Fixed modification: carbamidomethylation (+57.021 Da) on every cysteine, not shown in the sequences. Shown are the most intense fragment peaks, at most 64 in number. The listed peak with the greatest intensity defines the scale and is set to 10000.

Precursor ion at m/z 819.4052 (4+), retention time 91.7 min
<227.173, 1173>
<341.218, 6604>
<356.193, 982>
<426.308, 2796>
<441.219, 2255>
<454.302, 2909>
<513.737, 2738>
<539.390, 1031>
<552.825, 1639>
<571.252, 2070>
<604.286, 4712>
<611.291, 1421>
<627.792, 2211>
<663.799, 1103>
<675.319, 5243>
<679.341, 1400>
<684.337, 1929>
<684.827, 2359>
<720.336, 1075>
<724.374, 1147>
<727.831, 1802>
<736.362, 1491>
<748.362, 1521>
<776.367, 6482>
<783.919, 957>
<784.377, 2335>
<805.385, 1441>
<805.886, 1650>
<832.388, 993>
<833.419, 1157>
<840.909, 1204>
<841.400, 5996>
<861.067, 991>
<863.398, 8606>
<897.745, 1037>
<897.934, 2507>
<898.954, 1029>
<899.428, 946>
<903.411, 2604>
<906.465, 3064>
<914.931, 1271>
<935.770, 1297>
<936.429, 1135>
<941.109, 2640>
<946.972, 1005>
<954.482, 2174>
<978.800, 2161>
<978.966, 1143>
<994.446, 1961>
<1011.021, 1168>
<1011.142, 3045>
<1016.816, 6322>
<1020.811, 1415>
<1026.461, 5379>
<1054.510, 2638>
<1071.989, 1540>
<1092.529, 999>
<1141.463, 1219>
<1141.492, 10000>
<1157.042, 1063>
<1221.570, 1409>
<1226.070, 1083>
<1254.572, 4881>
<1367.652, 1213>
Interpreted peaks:
- 441.22: y3
- 604.29: y4
- 675.32: y5
- 776.37: y6
- 863.40: y7
- 1026.46: y8
- 513.74: y8 2+
- 1141.49: y9
- 571.25: y9 2+
- 1254.57: y10
- 627.79: y10 2+
- 1367.65: y11
- 684.34: y11 2+
- 748.36: y12 2+
- 805.39: y13 2+
- 840.91: y14 2+
- 978.97: y16 2+
- 1071.99: y18 2+
- 1157.04: y20 2+
- 903.41: y23 3+
- 941.11: y24 3+
- 978.80: y25 3+
- 1016.82: y26 3+
- 1054.51: y27 3+
- 227.17: b2
- 341.22: b3
- 454.30: b4
- 724.37: b13 2+
- 833.42: b15 2+
- 954.48: b17 2+
- 1011.02: b18 2+
- 832.39: y14-NH3 2+
- 426.31: a4
- 356.19: int NQL
- 805.89: y13 2+ isotope
Interpretation: LLNILEEHGIGEEFANQLIDYSTAYEHR
Confidence in the match: confident
Theoretical neutral mass: 3273.5942 Da
Precursor error: -0.8 ppm
Backbone bonds with an ion: 21 of 27
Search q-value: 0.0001
Stretches of unproven order: E6-H8, G9-I10, G11-E12, E26-R28

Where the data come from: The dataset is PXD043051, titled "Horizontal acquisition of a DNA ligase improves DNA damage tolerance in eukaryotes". The sample was sourced from Adineta vaga. Conditions of this sample: material: whole animal soluble protein extract. Digestion was done with trypsin. Instrument: timsTOF Pro.